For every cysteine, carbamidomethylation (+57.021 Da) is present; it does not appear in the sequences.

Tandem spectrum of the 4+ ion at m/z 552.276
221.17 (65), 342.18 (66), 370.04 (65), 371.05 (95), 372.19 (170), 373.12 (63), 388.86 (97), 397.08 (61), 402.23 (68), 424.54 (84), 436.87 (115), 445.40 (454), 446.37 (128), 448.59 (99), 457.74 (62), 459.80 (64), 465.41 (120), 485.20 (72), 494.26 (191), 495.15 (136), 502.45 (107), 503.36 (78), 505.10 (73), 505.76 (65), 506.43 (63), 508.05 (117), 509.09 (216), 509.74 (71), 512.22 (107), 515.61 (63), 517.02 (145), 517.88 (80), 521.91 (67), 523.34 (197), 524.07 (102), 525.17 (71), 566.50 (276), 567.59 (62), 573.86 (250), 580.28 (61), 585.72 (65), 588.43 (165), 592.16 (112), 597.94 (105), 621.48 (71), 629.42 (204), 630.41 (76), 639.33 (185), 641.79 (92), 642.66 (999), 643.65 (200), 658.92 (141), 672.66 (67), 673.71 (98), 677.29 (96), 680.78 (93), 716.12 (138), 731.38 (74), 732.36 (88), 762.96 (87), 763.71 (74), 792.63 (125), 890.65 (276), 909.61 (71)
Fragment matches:
ion	m/z
y3	372.19
b8^2+	388.86
b9^2+ or y11-H2O^3+	424.54
b5	445.40
b5 iso1	446.37
b10^2+	459.80
y8^2+	465.41
b6	502.45
y10^2+	566.50
b7-H2O	621.48
y6	629.42
y6 iso1	630.41
b7 or b13^2+	639.33
y12^2+	680.78
y13^2+	716.12
y7	792.63
ID: GSGKDGHHAAR[Deamidated]TTHYGSLPQK, probability 85%; else none of these, probability 15%
Modifications: citrullination on R11; Calculated monoisotopic mass: 2205.0675 Da; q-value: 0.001; From protein: Myelin basic protein (MBP, P02687); Location: 53-73; Protein's organism: Bos taurus; Residues the ladder does not order: G1-D5, G16-L18, P19-K21

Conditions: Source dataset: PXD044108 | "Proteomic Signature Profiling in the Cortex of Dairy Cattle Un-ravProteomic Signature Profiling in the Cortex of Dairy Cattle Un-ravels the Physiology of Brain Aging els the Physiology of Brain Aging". Sample species: Bos taurus. Recorded for this sample: material: brain cortex; health: healthy; treatment: adult (7-12 years). Enzyme: trypsin. These are CID spectra acquired on LTQ Orbitrap. MS2 resolution: low (0.5 m/z tolerance).